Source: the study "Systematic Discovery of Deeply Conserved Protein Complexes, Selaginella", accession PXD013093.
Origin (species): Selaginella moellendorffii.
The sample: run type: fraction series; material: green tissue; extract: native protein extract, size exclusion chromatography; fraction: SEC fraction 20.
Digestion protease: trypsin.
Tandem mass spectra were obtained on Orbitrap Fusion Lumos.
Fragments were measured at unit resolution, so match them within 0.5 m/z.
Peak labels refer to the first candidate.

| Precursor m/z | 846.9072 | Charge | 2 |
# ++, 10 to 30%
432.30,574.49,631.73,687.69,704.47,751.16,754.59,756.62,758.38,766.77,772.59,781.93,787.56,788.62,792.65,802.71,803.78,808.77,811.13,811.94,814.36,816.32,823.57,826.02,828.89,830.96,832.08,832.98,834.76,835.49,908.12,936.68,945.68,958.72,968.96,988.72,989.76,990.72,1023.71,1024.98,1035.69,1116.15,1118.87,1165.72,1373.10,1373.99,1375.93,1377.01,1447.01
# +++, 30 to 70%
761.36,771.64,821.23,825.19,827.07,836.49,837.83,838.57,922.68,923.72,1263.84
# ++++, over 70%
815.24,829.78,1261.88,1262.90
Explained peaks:
| m/z | ion |
|---|---|
| 704.47 | y6+ |
| 922.68 | y8+ |
| 1035.69 | y9+ |
| 1261.88 | y11+ |
| 631.73 | y11++ |
| 1375.93 | y12+ |
| 1447.01 | y13+ |
| 432.30 | b4+ |
| 771.64 | b7+ |
| 754.59 | b7-NH3+ |
| 837.83 | precursor-H2O++ |
| 772.59 | b7+ 13C |
| 923.72 | y8+ 13C |
| 1262.90 | y11+ 13C |
| 1377.01 | y12+ 13C |
Peptide: M[Oxidation]VANPEIAM[Oxidation]AFQNPK
Reliability: strong, 90%
Molecular formula: C73H117N19O23S2
Calculated monoisotopic mass: 1691.8011 Da
Mass error: -0.7 ppm
Explained intensity: 32%
Residues the ladder does not order: M1-V2, P5-E6, A8-M9, A10-K15